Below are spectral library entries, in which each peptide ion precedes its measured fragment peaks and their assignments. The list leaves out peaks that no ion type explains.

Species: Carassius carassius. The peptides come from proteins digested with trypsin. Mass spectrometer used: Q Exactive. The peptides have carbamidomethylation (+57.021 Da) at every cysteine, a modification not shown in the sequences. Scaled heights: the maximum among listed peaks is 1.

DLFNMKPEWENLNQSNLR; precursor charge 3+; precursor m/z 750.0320
159.091; 0.08 "immonium W"
175.119; 0.08 "y(1)"
201.123; 0.58 "a(2)"
229.118; 0.28 "b(2)"
262.118; 0.16 "internal-FN"
489.279; 0.26 "y(4)"
541.276; 0.05 "internal-KPEW"
617.336; 0.24 "y(5)"
621.272; 0.07 "b(5)"
714.353; 0.18 "y(6)-NH3"
731.379; 1.00 "y(6)"
844.460; 0.22 "y(7)"
958.502; 0.59 "y(8)"
1001.973; 0.10 "y(16)-NH3(2+)"
1087.552; 0.18 "y(9)"
1482.718; 0.20 "y(12)-NH3"
1499.713; 0.72 "y(12)"
Confidence in the match: 0.99